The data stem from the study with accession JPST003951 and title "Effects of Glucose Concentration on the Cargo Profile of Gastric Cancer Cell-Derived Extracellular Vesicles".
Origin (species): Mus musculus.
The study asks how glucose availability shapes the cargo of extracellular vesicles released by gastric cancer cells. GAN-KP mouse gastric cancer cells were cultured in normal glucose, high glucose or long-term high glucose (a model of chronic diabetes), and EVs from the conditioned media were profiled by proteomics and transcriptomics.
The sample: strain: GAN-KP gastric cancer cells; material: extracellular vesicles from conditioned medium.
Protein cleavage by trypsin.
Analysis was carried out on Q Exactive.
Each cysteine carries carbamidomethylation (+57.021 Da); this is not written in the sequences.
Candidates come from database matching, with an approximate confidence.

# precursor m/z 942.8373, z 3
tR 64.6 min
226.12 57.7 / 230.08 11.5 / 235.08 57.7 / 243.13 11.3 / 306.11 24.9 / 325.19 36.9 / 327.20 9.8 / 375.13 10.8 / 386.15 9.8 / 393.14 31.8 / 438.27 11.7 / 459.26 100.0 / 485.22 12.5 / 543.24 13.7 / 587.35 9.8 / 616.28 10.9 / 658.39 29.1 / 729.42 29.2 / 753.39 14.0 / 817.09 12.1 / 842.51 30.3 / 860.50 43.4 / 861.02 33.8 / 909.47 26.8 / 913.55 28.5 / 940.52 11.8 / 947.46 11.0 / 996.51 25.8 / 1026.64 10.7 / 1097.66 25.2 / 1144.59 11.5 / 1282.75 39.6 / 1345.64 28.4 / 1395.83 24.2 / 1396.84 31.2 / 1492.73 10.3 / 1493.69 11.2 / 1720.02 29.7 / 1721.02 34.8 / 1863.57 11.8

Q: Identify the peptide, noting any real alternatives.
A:
1. M(ox)SASQLEALCPQVINAALALAAKPQSK (prob. 0.99)

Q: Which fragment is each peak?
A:
226.12 int(PQ)
235.08 b2
243.13 int(LE)
306.11 b3
325.19 int(PQV)
327.20 int(VIN)
375.13 b4-H2O
386.15 int(CPQ)
393.14 b4
438.27 int(PQVI)
459.26 y4
587.35 y5
616.28 b6-H2O
658.39 y6
729.42 y7
842.51 y8
860.50 y17^2
913.55 y9
940.52 y18^2
947.46 b9
1026.64 y10
1097.66 y11
1282.75 y13
1395.83 y14
1396.84 y14 13C
1720.02 y17
1721.02 y17 13C

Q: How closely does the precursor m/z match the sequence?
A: theoretical_mz=942.8333; error=+4.3 ppm.

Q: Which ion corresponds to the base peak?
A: The annotation at m/z 459.26 is y4, which stands for the last 4 residues (PQSK), charge 1+.

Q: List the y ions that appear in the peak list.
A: y4, y5, y6, y7, y8, y9, y10, y11, y13, y14, y17 and y18.

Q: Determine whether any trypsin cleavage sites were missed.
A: No missed cleavages.